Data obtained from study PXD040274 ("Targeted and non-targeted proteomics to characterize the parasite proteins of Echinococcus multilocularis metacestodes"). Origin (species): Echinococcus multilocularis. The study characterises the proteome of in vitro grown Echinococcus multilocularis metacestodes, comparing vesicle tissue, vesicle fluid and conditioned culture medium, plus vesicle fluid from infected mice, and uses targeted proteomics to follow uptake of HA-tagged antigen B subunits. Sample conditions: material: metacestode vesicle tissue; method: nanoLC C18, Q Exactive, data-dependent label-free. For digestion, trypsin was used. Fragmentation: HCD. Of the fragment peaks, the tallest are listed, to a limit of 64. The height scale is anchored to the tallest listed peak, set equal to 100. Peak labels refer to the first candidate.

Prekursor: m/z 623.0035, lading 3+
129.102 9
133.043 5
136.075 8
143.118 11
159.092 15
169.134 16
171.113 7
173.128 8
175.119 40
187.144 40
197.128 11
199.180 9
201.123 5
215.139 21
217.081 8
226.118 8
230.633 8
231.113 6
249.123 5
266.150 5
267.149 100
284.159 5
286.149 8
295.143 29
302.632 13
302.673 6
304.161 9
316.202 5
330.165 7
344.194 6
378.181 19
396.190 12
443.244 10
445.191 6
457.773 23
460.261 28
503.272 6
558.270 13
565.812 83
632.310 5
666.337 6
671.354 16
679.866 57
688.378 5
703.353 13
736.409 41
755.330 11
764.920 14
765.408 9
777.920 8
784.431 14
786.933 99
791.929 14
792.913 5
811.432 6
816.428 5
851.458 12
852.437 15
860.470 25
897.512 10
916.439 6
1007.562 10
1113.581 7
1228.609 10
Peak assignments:
a2+ 267.149
y13++ 786.933
y9++ 565.812
y11++ 679.866
y12++ 736.409
y1+ 175.119
int. TL-CO 187.144
b2+ 295.143
y3+ 460.261
y14++ 860.470
y7++ 457.773
int. TL 215.139
b3-H2O+ 378.181
y5-NH3+ 671.354
y6-NH3+ 784.431
y4-NH3+ 558.270
y14-H2O++ 851.458
b3+ 396.190
int. TL-H2O 197.128
y7-NH3+ 897.512
y10-NH3+ 1228.609
y2+ 304.161
y13-H2O++ 777.920
y2-H2O+ 286.149
int. SE 217.081
y3++ 230.633
int. SEL 330.165
y9-NH3+ 1113.581
int. FT-H2O 231.113
int. LDSE 445.191
int. FT 249.123
y5+ 688.378
Possible sequences: {"FFTLLDSELLLDRER": "99%"}
PTMs: none
Monoisotopic mass: 1865.9887 Da
Precursor mass error: -0.0 ppm
Share of listed intensity explained: 74%
Backbone bonds with an ion: 10 of 14
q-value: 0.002
Source protein: Expressed conserved protein (EmuJ_000412500, A0A068Y422)
Location: 21-35
Observed mass: 1865.989 Da
Termini: one end was not made by the enzyme
Order taken from the database: L5-D6, S7-E8, L11-D12